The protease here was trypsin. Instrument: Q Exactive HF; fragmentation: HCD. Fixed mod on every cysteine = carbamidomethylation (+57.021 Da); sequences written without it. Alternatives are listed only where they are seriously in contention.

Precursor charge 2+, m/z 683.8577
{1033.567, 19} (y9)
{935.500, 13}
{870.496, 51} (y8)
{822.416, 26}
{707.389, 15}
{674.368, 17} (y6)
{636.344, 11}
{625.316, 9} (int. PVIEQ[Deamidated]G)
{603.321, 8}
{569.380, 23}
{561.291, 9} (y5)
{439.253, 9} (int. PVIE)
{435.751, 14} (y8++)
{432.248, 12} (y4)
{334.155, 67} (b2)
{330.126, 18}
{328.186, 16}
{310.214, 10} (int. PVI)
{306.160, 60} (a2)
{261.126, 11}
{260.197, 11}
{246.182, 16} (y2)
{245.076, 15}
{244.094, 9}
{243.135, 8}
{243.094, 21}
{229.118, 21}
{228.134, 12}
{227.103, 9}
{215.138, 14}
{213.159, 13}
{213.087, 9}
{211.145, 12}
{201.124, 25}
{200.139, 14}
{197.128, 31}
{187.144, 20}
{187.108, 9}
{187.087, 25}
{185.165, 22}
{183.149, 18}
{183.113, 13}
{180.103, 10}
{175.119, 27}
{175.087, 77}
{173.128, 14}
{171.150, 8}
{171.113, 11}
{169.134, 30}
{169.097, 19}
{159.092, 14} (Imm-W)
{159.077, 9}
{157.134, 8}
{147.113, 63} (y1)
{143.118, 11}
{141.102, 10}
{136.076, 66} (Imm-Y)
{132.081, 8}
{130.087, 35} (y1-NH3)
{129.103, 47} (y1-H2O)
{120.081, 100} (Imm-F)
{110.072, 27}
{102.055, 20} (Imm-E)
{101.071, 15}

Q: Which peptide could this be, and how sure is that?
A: FWYPVIEQ[Deamidated]GVK
Reliability: 95%